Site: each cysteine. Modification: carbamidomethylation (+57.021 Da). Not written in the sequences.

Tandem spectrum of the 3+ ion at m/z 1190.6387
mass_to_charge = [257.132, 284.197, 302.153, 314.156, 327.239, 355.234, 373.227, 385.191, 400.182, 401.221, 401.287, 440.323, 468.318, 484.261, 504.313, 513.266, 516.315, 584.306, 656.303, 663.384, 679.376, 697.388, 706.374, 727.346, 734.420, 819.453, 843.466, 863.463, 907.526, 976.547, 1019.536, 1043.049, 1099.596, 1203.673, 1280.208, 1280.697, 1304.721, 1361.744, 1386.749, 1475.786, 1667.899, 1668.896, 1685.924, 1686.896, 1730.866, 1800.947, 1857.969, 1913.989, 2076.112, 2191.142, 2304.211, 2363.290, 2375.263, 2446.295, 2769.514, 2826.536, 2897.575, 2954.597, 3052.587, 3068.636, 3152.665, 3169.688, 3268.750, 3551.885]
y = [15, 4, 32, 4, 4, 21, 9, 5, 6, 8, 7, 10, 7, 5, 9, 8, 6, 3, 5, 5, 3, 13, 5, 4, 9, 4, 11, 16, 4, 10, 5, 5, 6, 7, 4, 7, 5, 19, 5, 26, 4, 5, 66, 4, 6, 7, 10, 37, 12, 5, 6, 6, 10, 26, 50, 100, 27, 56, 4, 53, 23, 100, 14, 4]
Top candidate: VAMVTNGAGPIIAAIDNFERLGLQVAELSDQTKK
Estimated probability: 0.99
Alternatives: none in contention
Matched intensity: 59% | Bond coverage: 16 of 33 | Organism: Nitrososphaera viennensis | Precursor neutral mass: 3568.894 Da
Ions assigned: 504.313 is y4+; 706.374 is y6+; 819.453 is y7+; 1019.536 is y9+; 2076.112 is y18+; 2191.142 is y19+; 2304.211 is y20+; 2375.263 is y21+; 2446.295 is y22+; 2769.514 is y25+; 2826.536 is y26+; 2897.575 is y27+; 2954.597 is y28+; 3068.636 is y29+; 3169.688 is y30+; 3268.750 is y31+; 302.153 is b3+; 401.221 is b4+; 3152.665 is y30-NH3+; 484.261 is b5-H2O+; 656.303 is b7-NH3+; 727.346 is b8-NH3+; 373.227 is a4+; 284.197 is internal-LGL

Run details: The sample material stems from Nitrososphaera viennensis EN76. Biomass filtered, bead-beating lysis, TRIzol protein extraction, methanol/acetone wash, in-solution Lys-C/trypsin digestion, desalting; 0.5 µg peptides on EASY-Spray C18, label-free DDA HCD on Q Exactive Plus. Sample details: strain: EN76; material: cells; treatment: copper limitation (TETA chelator); time: 13 days; extract: TRIzol protein extract. Protease: trypsin. For these measurements the instrument was Q Exactive Plus. Charge deconvolution was applied to those fragments whose charge was readable.